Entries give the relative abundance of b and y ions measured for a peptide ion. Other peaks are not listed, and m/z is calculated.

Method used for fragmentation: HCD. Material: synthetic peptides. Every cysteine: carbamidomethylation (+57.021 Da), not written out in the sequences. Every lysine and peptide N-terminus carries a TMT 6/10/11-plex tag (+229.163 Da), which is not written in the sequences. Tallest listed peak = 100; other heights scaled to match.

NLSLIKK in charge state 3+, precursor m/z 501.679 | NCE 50
* 344.213	99% <b1>
* 367.270	5% <y2(2+)>
* 376.276	81% <y1>
* 423.812	4% <y3(2+)>
* 457.297	48% <b2>
* 544.329	100% <b3>
* 580.413	4% <y6(2+)>
* 657.413	43% <b4>
* 733.534	6% <y2>
* 770.497	16% <b5>

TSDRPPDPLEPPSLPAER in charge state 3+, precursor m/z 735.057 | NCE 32
* 175.119	4% <y1>
* 345.193	2% <b4(2+)>
* 433.740	4% <y8(2+)>
* 499.759	100% <b7(2+)>
* 533.277	2% <b3>
* 669.349	11% <b10(2+)>
* 866.473	11% <y8>
* 1205.652	15% <y11>

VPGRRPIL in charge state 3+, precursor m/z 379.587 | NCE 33
* 132.102	47% <y1>
* 245.186	5% <y2>
* 320.211	9% <b4(2+)>
* 329.239	100% <b1>
* 398.261	16% <b5(2+)>
* 404.761	65% <y7(2+)>
* 446.788	47% <b6(2+)>
* 483.313	19% <b3>
* 498.340	14% <y4>
* 639.414	5% <b4>

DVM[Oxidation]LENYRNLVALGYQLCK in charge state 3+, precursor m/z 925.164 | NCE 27
* 345.197	40% <b1>
* 376.276	47% <y1>
* 444.266	20% <b2>
* 536.306	40% <y2>
* 649.390	67% <y3>
* 690.843	20% <b9(2+)>
* 747.385	13% <b10(2+)>
* 777.449	40% <y4>
* 796.919	60% <b11(2+)>
* 832.437	47% <b12(2+)>
* 833.428	33% <b5>
* 888.979	100% <b13(2+)>
* 940.512	20% <y5>
* 971.033	47% <y14(2+)>
* 997.534	67% <y6>
* 999.022	33% <b15(2+)>
* 1063.051	40% <b16(2+)>
* 1092.096	20% <y16(2+)>
* 1110.618	20% <y7>
* 1119.593	27% <b17(2+)>
* 1181.655	20% <y8>
* 1215.148	20% <y18(2+)>

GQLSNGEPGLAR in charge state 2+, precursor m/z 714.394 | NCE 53
* 175.119	88% <y1>
* 246.156	13% <y2>
* 287.192	74% <b1>
* 359.240	4% <y3>
* 415.250	100% <b2>
* 416.262	15% <y4>
* 513.314	48% <y5>
* 528.334	30% <b3>
* 615.366	19% <b4>
* 699.378	2% <y7>
* 729.409	16% <b5>
* 786.431	10% <b6>
* 915.473	4% <b7>

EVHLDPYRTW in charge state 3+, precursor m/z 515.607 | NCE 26
* 298.174	40% <b3(2+)>
* 354.716	8% <b4(2+)>
* 359.213	6% <b1>
* 361.685	14% <y5(2+)>
* 412.229	100% <b5(2+)>
* 419.198	1% <y6(2+)>
* 458.281	19% <b2>
* 462.246	1% <y3>
* 544.270	1% <y8(2+)>
* 593.804	3% <y9(2+)>
* 595.340	33% <b3>
* 625.309	4% <y4>
* 708.424	1% <b4>
* 722.362	96% <y5>
* 823.451	7% <b5>
* 837.389	27% <y6>
* 950.473	11% <y7>

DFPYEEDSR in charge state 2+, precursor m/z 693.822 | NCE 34
* 175.119	27% <y1>
* 262.151	100% <y2>
* 345.197	32% <b1>
* 377.178	5% <y3>
* 492.266	20% <b2>
* 506.221	4% <y4>
* 589.318	3% <b3>
* 635.263	1% <y5>
* 752.382	4% <b4>
* 881.424	4% <b5>
* 895.379	6% <y7>
* 1010.467	2% <b6>
* 1042.448	5% <y8>
* 1125.494	10% <b7>

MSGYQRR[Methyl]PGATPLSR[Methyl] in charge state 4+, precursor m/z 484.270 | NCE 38
* 189.135	37% <y1>
* 243.655	43% <y4(2+)>
* 276.167	20% <y2>
* 294.179	4% <y5(2+)>
* 361.211	7% <b1>
* 374.873	11% <b7(3+)>
* 389.251	30% <y3>
* 406.735	1% <y8(2+)>
* 422.918	1% <y11(3+)>
* 426.231	5% <b9(3+)>
* 448.243	7% <b2>
* 449.910	5% <b10(3+)>
* 477.272	8% <y12(3+)>
* 483.592	18% <b11(3+)>
* 486.303	100% <y4>
* 491.793	7% <y9(2+)>
* 496.279	2% <y13(3+)>
* 505.264	44% <b3>
* 515.943	3% <b12(3+)>
* 525.290	9% <y14(3+)>
* 553.638	11% <b13(3+)>
* 582.649	10% <b14(3+)>
* 587.351	10% <y5>
* 610.332	1% <b8(2+)>
* 638.843	3% <b9(2+)>
* 658.388	3% <y6>
* 668.328	8% <b4>
* 715.410	3% <y7>
* 796.386	2% <b5>
* 812.462	10% <y8>

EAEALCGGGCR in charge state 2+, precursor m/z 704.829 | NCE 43
* 175.119	100% <y1>
* 359.213	67% <b1>
* 430.250	41% <b2>
* 506.214	16% <y5>
* 559.292	67% <b3>
* 630.330	94% <b4>
* 666.245	11% <y6>
* 743.414	43% <b5>
* 779.329	21% <y7>
* 850.366	30% <y8>
* 903.444	9% <b6>
* 960.466	10% <b7>
* 1050.446	25% <y10>

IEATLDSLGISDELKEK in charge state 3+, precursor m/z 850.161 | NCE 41
* 343.254	77% <b1>
* 376.276	67% <y1>
* 431.792	11% <y3(2+)>
* 472.297	100% <b2>
* 488.334	24% <y4(2+)>
* 505.318	46% <y2>
* 543.334	58% <b3>
* 552.855	48% <y5(2+)>
* 610.369	8% <y6(2+)>
* 644.382	69% <b4>
* 653.885	17% <y7(2+)>
* 710.427	5% <y8(2+)>
* 738.937	16% <y9(2+)>
* 757.466	23% <b5>
* 795.479	5% <y10(2+)>
* 838.995	15% <y11(2+)>
* 862.576	20% <y3>
* 872.493	79% <b6>
* 896.509	5% <y12(2+)>
* 953.051	2% <y13(2+)>
* 959.525	38% <b7>
* 975.660	11% <y4>
* 1003.575	3% <y14(2+)>
* 1022.583	3% <b15(2+)>
* 1039.093	2% <y15(2+)>
* 1072.609	10% <b8>
* 1087.104	2% <b16(2+)>
* 1103.615	2% <y16(2+)>
* 1104.703	10% <y5>
* 1129.630	26% <b9>
* 1219.730	8% <y6>
* 1242.714	5% <b10>
* 1306.762	19% <y7>
* 1329.746	1% <b11>
* 1419.846	3% <y8>
* 1444.773	6% <b12>
* 1476.867	11% <y9>
* 1573.816	2% <b13>
* 1589.951	3% <y10>
* 1676.984	2% <y11>
* 1686.900	1% <b14>
* 1792.010	2% <y12>

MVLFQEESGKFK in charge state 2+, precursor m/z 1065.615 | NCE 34
* 361.211	70% <b1>
* 376.276	35% <y1>
* 460.279	100% <b2>
* 523.344	24% <y2>
* 573.363	87% <b3>
* 577.353	12% <y6(2+)>
* 641.874	6% <y7(2+)>
* 705.903	5% <y8(2+)>
* 720.432	40% <b4>
* 779.438	15% <y9(2+)>
* 804.447	18% <b10(2+)>
* 835.980	14% <y10(2+)>
* 848.490	31% <b5>
* 877.981	13% <b11(2+)>
* 880.602	9% <y3>
* 885.514	21% <y11(2+)>
* 937.624	20% <y4>
* 977.533	24% <b6>
* 1024.656	30% <y5>
* 1106.575	21% <b7>
* 1153.698	22% <y6>
* 1193.607	7% <b8>
* 1250.629	3% <b9>
* 1282.741	19% <y7>
* 1410.799	20% <y8>
* 1557.868	20% <y9>
* 1670.952	8% <y10>
* 1770.020	4% <y11>

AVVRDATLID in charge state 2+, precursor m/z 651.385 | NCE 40
* 134.045	7% <y1>
* 247.129	25% <y2>
* 301.207	45% <b1>
* 385.740	64% <b5(2+)>
* 400.276	41% <b2>
* 421.258	12% <b6(2+)>
* 471.782	66% <b7(2+)>
* 499.344	67% <b3>
* 528.324	100% <b8(2+)>
* 584.866	30% <b9(2+)>
* 770.472	5% <b5>
* 902.494	8% <y8>
* 942.557	18% <b7>
* 1001.563	14% <y9>
* 1055.641	16% <b8>

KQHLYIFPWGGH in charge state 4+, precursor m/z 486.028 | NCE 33
* 156.077	51% <y1>
* 213.098	9% <y2>
* 270.120	28% <y3>
* 277.130	22% <y5(2+)>
* 284.853	10% <b3(3+)>
* 294.218	2% <b1(2+)>
* 322.548	19% <b4(3+)>
* 350.664	3% <y6(2+)>
* 358.247	8% <b2(2+)>
* 376.903	18% <b5(3+)>
* 414.597	2% <b6(3+)>
* 426.776	98% <b3(2+)>
* 456.199	25% <y4>
* 483.318	92% <b4(2+)>
* 553.252	53% <y5>
* 564.850	100% <b5(2+)>
* 621.392	40% <b6(2+)>
* 694.926	7% <b7(2+)>
* 700.320	9% <y6>
* 715.487	1% <b2>
* 813.404	2% <y7>

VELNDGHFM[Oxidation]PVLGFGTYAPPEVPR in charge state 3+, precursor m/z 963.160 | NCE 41
* 175.119	11% <y1>
* 272.172	19% <y2>
* 299.171	1% <y5(2+)>
* 329.239	16% <b1>
* 371.240	17% <y3>
* 458.281	28% <b2>
* 497.761	68% <b7(2+)>
* 500.283	2% <y4>
* 571.296	18% <b8(2+)>
* 571.365	9% <b3>
* 597.336	7% <y5>
* 644.813	16% <b9(2+)>
* 685.408	13% <b4>
* 693.340	2% <b10(2+)>
* 694.388	32% <y6>
* 742.874	1% <b11(2+)>
* 765.425	10% <y7>
* 799.416	3% <b12(2+)>
* 800.435	53% <b5>
* 857.457	100% <b6>
* 928.489	8% <y8>
* 994.516	16% <b7>
* 1029.536	3% <y9>
* 1086.558	11% <y10>
* 1141.584	5% <b8>
* 1233.626	5% <y11>
* 1290.648	19% <y12>
* 1403.732	11% <y13>
* 1502.800	2% <y14>
* 1599.853	9% <y15>